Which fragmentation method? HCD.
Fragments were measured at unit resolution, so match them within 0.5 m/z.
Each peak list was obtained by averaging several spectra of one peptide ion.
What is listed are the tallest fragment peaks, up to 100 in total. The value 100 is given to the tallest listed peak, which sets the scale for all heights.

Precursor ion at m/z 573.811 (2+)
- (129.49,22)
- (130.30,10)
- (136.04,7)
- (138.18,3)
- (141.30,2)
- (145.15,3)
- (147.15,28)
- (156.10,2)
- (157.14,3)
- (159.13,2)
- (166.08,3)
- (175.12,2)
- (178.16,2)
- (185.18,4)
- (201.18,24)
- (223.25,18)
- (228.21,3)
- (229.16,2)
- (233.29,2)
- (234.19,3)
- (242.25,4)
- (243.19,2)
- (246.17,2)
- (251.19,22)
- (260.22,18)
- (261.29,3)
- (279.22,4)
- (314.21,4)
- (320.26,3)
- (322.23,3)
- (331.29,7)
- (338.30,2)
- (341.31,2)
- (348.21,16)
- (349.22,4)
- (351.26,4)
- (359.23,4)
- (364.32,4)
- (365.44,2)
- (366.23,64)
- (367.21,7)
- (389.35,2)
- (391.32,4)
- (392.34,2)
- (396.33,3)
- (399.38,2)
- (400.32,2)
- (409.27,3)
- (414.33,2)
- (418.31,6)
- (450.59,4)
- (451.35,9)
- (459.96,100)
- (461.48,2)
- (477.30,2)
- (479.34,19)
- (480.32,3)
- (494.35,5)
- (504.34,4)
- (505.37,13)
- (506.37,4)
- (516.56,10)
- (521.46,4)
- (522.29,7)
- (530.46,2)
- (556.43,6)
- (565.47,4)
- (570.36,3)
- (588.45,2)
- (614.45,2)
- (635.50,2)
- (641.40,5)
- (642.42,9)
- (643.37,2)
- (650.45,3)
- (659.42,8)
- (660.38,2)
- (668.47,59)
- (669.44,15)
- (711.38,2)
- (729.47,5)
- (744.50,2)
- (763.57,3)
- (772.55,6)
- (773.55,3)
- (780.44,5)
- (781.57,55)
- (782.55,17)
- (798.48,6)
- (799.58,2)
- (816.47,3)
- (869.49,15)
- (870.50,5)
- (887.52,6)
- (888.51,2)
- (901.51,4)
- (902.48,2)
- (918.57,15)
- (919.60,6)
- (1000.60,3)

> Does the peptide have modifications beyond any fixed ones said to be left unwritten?
The answer is no.

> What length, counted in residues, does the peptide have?
10 amino acid residues.

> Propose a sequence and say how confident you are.
DIHIYSSALK (prob. 99%)

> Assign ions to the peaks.
y1: 147.15
y2: 260.22
y3: 331.29
y4: 418.31
y5: 505.37
y6: 668.47
y7: 781.57
y8: 918.57
y8(2+): 459.96
y9(2+): 516.56
b3: 366.23
b4: 479.34
b5: 642.42
b6: 729.47
b7: 816.47
b8: 887.52
b9: 1000.60
y2-H2O: 242.25
y4-H2O: 400.32
y6-H2O: 650.45
y7-H2O: 763.57
y8-NH3: 901.51
b3-H2O: 348.21
b6-H2O: 711.38
b7-H2O: 798.48
b8-H2O: 869.49
a2: 201.18
a4: 451.35
imm. Y: 136.04
b3 iso1: 367.21
b4 iso1: 480.32
y5 iso1: 506.37
b5 iso1: 643.37
y6 iso1: 669.44
y7 iso1: 782.55
b7-H2O iso1: 799.58
b8-H2O iso1: 870.50
b8 iso1: 888.51
y8-NH3 iso1: 902.48
y8 iso1: 919.60

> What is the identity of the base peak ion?
m/z: 459.96 | Ion: y8(2+) | Description: the last 8 residues (HIYSSALK), charge 2+

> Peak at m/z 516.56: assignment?
The peak at m/z 516.56 comes from y9(2+), that is, the last 9 residues (IHIYSSALK), charge 2+.

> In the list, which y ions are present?
y1, y2, y3, y4, y5, y6, y7, y8 and y9.

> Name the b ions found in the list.
b3, b4, b5, b6, b7, b8 and b9.